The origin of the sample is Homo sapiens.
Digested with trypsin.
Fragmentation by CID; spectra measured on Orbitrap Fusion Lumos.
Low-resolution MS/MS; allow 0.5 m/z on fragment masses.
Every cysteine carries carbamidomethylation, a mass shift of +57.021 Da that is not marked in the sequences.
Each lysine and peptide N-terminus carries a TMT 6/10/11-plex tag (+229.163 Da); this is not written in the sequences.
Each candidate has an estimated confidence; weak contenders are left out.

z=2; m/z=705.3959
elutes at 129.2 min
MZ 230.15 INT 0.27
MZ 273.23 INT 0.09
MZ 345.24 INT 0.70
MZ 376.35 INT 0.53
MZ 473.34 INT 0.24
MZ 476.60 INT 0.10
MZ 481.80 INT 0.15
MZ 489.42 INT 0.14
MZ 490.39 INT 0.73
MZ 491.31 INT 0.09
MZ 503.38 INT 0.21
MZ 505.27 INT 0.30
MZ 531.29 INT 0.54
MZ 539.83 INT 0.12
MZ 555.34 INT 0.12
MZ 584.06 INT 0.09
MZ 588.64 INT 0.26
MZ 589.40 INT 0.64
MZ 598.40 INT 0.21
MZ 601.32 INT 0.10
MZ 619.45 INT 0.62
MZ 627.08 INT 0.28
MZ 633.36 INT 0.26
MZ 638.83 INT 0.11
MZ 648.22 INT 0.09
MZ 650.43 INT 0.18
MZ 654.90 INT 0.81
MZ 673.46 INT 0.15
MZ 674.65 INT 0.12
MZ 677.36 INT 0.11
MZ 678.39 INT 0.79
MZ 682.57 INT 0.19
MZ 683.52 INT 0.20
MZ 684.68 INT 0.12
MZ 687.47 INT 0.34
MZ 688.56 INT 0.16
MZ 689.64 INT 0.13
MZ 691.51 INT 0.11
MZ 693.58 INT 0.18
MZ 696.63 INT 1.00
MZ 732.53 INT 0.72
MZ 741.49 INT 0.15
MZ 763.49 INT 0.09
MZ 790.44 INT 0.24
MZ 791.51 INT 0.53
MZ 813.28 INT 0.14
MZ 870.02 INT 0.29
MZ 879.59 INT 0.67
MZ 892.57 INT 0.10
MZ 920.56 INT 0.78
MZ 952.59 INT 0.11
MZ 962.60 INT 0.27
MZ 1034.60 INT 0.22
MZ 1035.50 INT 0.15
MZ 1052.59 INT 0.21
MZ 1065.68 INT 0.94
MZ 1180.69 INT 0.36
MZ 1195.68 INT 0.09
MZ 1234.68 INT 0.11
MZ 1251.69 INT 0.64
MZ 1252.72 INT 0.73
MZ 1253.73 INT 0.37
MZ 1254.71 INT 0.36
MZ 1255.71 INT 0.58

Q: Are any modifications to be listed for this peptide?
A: None.

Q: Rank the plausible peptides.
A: DWFLENK, very strong, 99%

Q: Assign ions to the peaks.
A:
| m/z | ion |
|---|---|
| 376.35 | y1 |
| 490.39 | y2 |
| 619.45 | y3 |
| 732.53 | y4 |
| 879.59 | y5 |
| 1065.68 | y6 |
| 345.24 | b1 |
| 531.29 | b2 |
| 678.39 | b3 |
| 791.51 | b4 |
| 920.56 | b5 |
| 1034.60 | b6 |
| 473.34 | y2-NH3 |
| 503.38 | a2 |
| 650.43 | a3 |
| 763.49 | a4 |
| 892.57 | a5 |
| 696.63 | precursor-H2O++ |
| 491.31 | y2 M+1 |
| 1035.50 | b6 M+1 |

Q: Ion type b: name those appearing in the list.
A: b1, b2, b3, b4, b5 and b6.